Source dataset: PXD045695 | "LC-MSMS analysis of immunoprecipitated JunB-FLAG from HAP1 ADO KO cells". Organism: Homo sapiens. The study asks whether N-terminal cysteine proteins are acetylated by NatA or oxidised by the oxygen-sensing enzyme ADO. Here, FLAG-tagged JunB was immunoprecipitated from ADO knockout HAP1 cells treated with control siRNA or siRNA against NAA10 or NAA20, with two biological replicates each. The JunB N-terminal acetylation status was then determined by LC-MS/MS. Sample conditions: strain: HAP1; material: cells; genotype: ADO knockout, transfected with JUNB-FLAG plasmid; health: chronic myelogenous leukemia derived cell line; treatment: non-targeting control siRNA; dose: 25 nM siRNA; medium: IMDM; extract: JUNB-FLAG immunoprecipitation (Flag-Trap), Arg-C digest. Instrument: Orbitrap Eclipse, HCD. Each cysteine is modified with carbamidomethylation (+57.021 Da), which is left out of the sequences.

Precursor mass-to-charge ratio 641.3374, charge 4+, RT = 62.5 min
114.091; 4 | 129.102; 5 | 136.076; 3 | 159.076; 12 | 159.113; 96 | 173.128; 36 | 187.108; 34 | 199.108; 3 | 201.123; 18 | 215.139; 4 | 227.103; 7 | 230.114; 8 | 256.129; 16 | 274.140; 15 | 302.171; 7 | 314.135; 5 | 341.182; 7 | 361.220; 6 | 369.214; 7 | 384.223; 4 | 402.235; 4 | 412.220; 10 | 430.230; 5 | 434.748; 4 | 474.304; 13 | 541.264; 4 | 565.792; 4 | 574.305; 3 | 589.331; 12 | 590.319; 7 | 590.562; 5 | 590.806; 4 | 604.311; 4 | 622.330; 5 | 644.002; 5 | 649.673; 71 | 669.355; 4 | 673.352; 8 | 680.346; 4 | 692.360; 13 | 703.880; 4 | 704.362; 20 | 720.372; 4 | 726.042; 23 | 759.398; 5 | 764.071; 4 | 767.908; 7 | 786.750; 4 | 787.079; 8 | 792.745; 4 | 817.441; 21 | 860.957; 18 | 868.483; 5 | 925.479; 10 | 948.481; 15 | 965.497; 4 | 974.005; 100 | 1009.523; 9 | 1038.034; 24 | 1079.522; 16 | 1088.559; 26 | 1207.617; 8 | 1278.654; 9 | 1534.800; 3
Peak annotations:
159.076: int(TG)
159.113: a2
173.128: int(SL-CO)
187.108: b2
199.108: int(PE-CO)
201.123: int(SL)
215.139: int(LT)
227.103: int(PE)
230.114: int(TGA)
256.129: b3-H2O
274.140: b3
302.171: int(SLT)
314.135: int(PES)
361.220: y3
369.214: b4-H2O
474.304: y4
541.264: int(PESVQ)
574.305: y15^3
589.331: y5
604.311: y10^2
649.673: y17^3
669.355: b14-H2O^2
673.352: y18^3
692.360: y19^3
703.880: y12^2
704.362: y6
726.042: y20^3
759.398: y13-NH3^2
767.908: y13^2
792.745: y22^3
817.441: y7
860.957: y15^2
925.479: y16^2
948.481: y8
965.497: y17-NH3^2
974.005: y17^2
1009.523: y18^2
1038.034: y19^2
1079.522: y9
1088.559: y20^2
1207.617: y10
1278.654: y11
1534.800: y13
Ranked matches:
1. SVSLTGAPESVQKAKMMLDDIVSR (prob. 0.99)
Monoisotopic mass: 2561.3193 Da
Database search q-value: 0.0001
Neutral mass: 2561.320 Da
Stretches of unproven order: S1-V2, S10-V11, V22-R24